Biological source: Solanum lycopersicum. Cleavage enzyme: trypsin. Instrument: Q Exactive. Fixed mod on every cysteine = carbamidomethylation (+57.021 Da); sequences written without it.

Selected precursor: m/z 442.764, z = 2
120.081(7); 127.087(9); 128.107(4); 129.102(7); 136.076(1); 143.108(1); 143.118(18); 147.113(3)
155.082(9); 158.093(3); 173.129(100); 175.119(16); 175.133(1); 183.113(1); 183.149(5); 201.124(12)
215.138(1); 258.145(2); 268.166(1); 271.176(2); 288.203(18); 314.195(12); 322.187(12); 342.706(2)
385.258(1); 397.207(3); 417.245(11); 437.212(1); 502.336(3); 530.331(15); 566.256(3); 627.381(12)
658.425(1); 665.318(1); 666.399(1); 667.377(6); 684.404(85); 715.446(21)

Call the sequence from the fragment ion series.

The precursor sits at m/z 442.764 with charge 2+, so the neutral mass is 883.513 Da.

Reading from the C-terminal end, the y series starts at water plus a proton (19.018):
y1 175.119: +156.101 = R
y2 288.203: +113.084 = L/I
y3 417.245: +129.042 = E
y4 530.331: +113.086 = L/I
y5 627.381: +97.050 = P
y6 684.404: +57.023 = G
Beyond the last y ion, up to the whole peptide (MH+): 200.12 = perhaps L/I + S, or T + V (order unknown)

b series, N-terminal residue first, counted from a proton (1.007):
b2 201.124: +200.117 = perhaps L/I + S, or T + V (order unknown)
b3 258.145: +57.021 = G

Combined: [200.117]GPLELR. These steps give only the mass of each gap. Mass does not tell L from I, so L stands for either.

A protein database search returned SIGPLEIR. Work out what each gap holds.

SI accounts for the 200.117 gap (calc. 200.116).
The peptide's calculated mass is 883.513 Da.

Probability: 99%
Fragment annotation: 175.119 (y1), 288.203 (y2), 417.245 (y3), 530.331 (y4), 627.381 (y5), 314.195 (y5++), 684.404 (y6), 342.706 (y6++), 201.124 (b2), 258.145 (b3), 158.093 (y1-NH3), 271.176 (y2-NH3), 666.399 (y6-H2O), 667.377 (y6-NH3), 183.113 (b2-H2O), 173.129 (a2), 127.087 (internal-GP-CO), 155.082 (internal-GP), 268.166 (internal-IGP), 397.207 (internal-GPLE)